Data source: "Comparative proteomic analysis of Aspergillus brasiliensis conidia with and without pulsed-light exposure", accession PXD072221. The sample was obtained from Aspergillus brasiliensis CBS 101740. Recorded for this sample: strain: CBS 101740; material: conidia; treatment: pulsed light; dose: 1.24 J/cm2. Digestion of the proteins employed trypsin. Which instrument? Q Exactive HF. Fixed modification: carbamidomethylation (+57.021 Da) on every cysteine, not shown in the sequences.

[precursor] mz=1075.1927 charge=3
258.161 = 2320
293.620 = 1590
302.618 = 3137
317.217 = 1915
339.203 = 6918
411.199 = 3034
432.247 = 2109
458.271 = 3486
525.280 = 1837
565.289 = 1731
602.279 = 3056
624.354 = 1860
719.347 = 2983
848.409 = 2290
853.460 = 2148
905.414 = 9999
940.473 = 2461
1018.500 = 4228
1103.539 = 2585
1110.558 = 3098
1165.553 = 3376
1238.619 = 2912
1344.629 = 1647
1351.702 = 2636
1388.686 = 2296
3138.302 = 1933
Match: WVPLQPEFIDYPNAQFLM(+15.99)IGEATDDLGK (highly likely, 90%)
Modified residues: oxidation on M18
Chemical formula: C149H219N33O45S
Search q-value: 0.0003
Protein match: BTB domain transcription factor (ASPBRDRAFT_178093, A0A1L9UKB6)
Protein positions: 561-588
Species: Aspergillus brasiliensis
Neutral mass: 3222.556 Da
Explained peaks: y(9)+ at 905.414; int PLQ at 339.203; y(10)+ at 1018.500; y(11)+ at 1165.553; int PEFID at 602.279; int PNAQ at 411.199; y(7)+ at 719.347; a(2)+ at 258.161; b(11)+ at 1388.686; y(8)+ at 848.409; y(4)+ at 432.247; y(3)+ at 317.217; b(5)+ at 624.354